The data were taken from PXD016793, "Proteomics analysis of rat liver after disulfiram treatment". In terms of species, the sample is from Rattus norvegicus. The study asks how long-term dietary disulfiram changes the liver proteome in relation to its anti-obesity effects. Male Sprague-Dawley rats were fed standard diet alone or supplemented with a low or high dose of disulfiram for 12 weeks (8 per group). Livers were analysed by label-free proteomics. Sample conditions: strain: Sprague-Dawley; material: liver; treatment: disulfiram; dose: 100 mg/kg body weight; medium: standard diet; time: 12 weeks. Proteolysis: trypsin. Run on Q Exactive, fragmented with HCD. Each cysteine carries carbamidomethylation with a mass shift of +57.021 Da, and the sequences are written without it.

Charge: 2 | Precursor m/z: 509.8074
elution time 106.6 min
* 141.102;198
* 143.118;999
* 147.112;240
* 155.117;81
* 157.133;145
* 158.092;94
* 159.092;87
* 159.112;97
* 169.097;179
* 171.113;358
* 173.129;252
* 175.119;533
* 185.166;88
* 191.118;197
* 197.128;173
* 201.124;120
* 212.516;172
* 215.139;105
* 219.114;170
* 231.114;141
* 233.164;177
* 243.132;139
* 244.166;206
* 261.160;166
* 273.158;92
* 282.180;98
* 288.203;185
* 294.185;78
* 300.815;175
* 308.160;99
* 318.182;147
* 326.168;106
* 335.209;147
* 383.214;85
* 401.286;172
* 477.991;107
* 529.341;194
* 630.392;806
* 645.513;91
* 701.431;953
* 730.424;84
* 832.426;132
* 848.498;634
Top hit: GLFATQLIR (prob. 0.99)
Mass error: +3.1 ppm
Source protein: Protein-lysine N-trimethyltransferase SMYD5 (Smyd5, D3ZII8)
Organism: Rattus norvegicus
Neutral mass: 1017.600 Da
Stretches of unproven order: G1-L2
Peak labels: 143.12 (a2+), 158.09 (y1-NH3+), 171.11 (b2+), 175.12 (y1+), 191.12 (int FA-CO), 219.11 (int FA), 233.16 (int LF-CO), 261.16 (int LF), 288.20 (y2+), 318.18 (b3+), 401.29 (y3+), 529.34 (y4+), 630.39 (y5+), 701.43 (y6+), 848.50 (y7+)